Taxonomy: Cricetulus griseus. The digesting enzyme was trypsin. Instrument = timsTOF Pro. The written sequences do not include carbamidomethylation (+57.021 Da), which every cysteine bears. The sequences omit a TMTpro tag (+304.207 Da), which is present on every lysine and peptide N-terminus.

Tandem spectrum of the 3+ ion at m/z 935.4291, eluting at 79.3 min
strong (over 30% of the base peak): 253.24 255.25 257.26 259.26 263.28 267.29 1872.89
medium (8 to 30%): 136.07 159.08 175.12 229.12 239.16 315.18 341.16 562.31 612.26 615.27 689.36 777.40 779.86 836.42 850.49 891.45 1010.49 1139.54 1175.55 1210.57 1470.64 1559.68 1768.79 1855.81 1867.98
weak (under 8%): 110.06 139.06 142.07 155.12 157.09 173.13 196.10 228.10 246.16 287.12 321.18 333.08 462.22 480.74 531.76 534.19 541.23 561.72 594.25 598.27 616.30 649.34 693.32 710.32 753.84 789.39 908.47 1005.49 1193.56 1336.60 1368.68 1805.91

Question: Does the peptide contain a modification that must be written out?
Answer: None to report.

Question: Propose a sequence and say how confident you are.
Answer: {"AADSQNNGEGSTSAAESSFSQEVAR": "high, 99%"}

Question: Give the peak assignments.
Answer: 1010.49 is y9; 175.12 is y1; 891.45 is b6; 777.40 is b5; 562.31 is b3; 1210.57 is y11; 689.36 is y6; 836.42 is y7; 1139.54 is y10; 246.16 is y2; 649.34 is b4; 1193.56 is y11-17; 1005.49 is b7

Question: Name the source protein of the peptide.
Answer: Nucleoprotein TPR (Tpr, A0A8C2MUJ2), residues 2099 to 2123 (shared; other genes: 1).

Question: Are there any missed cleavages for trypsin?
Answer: No site was missed.